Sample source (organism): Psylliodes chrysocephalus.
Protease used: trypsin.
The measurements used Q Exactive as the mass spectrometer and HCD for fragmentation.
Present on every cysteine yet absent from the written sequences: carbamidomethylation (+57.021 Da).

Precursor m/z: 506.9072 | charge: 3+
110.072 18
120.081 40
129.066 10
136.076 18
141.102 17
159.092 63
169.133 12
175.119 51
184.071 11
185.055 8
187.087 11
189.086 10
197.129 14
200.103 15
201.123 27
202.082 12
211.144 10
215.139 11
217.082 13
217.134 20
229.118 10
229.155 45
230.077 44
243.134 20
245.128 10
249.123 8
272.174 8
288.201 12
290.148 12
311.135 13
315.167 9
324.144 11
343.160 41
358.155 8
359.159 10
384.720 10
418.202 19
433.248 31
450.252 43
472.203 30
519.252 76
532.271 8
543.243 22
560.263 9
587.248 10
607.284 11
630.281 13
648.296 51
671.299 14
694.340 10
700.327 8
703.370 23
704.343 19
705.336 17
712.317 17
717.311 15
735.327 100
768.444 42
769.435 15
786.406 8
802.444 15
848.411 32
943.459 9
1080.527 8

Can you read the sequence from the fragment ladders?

Precursor at m/z 506.9072 and 3+, hence neutral mass 1517.700 Da.

y series, C-terminal end first, starting from the mass of water plus a proton (19.018):
y1 175.119: +156.101 = R
y2 290.148: +115.029 = D
y3 418.202: +128.054 = Q
y4 519.252: +101.050 = T
y5 648.296: +129.044 = E
y6 735.327: +87.031 = S
y7 848.411: +113.084 = L/I
Gap between the last y ion and the whole peptide (MH+): 670.30 = an unread stretch

b ladder from the N-terminus, baseline proton = 1.007:
b2 230.077: +229.070 = possibly D + N
b3 343.160: +113.083 = L/I
b4 472.203: +129.043 = E
b5 543.243: +71.040 = A
b6 671.299: +128.056 = Q

That gives <229.070>LEAQLSETQDR; these steps do not settle the rest. Each L may be isoleucine.

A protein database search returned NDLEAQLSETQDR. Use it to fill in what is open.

229.070 = ND (calculated 229.070)
The peptide's calculated mass is 1517.696 Da.

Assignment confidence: 99%
Peak annotations:
ion	m/z
y6+	735.327
y4+	519.252
y1+	175.119
y5+	648.296
b2+	230.077
b3+	343.160
y7+	848.411
b4+	472.203
int LS	201.123
b5+	543.243
int LE	243.134
y3+	418.202
int AQ	200.103
y6-H2O+	717.311
b6+	671.299
int SE	217.082
y5-H2O+	630.281
y2+	290.148
a2+	202.082
int LE-CO	215.139
int DL	229.118
y6-H2O++	359.159
int SE-CO	189.086
a3+	315.167